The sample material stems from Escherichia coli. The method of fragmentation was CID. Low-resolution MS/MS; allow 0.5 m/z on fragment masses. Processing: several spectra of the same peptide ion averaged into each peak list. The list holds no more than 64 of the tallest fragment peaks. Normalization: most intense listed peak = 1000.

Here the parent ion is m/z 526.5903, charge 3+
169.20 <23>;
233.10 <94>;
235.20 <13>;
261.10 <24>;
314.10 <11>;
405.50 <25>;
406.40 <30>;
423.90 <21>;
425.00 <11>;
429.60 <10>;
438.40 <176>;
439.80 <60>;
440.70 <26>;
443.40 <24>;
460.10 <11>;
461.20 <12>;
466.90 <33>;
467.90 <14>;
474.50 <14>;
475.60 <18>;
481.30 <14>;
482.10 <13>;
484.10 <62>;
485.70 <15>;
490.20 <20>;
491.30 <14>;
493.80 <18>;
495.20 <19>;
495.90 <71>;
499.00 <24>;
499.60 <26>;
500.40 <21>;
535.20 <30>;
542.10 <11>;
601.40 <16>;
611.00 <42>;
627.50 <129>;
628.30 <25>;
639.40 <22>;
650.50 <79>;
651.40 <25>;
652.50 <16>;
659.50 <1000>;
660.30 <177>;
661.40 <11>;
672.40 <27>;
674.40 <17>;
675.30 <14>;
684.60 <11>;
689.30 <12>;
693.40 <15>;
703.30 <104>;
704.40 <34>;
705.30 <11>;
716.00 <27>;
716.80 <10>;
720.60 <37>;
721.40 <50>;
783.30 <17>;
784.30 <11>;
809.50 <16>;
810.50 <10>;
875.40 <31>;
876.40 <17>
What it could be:
  M[+15.9949]LPHAHPQDLM[+15.9949]QK 99%
Bonds covered: 5 of 12; Protein's organism: Escherichia coli
Labelled peaks:
169.20 <23> [none];
233.10 <94> [a2];
235.20 <13> [none];
261.10 <24> [b2];
314.10 <11> [none];
405.50 <25> [none];
406.40 <30> [none];
423.90 <21> [none];
425.00 <11> [none];
429.60 <10> [none];
438.40 <176> [y7++];
439.80 <60> [none];
440.70 <26> [none];
443.40 <24> [none];
460.10 <11> [none];
461.20 <12> [none];
466.90 <33> [none];
467.90 <14> [none];
474.50 <14> [none];
475.60 <18> [none];
481.30 <14> [none];
482.10 <13> [none];
484.10 <62> [none];
485.70 <15> [none];
490.20 <20> [none];
491.30 <14> [none];
493.80 <18> [none];
495.20 <19> [none];
495.90 <71> [none];
499.00 <24> [none];
499.60 <26> [none];
500.40 <21> [none];
535.20 <30> [y4];
542.10 <11> [none];
601.40 <16> [none];
611.00 <42> [y10++];
627.50 <129> [none];
628.30 <25> [none];
639.40 <22> [none];
650.50 <79> [none];
651.40 <25> [none];
652.50 <16> [none];
659.50 <1000> [y11++];
660.30 <177> [none];
661.40 <11> [none];
672.40 <27> [none];
674.40 <17> [none];
675.30 <14> [none];
684.60 <11> [none];
689.30 <12> [none];
693.40 <15> [none];
703.30 <104> [b6];
704.40 <34> [b6 13C];
705.30 <11> [none];
716.00 <27> [y12++];
716.80 <10> [none];
720.60 <37> [none];
721.40 <50> [none];
783.30 <17> [none];
784.30 <11> [none];
809.50 <16> [none];
810.50 <10> [none];
875.40 <31> [y7];
876.40 <17> [y7 13C]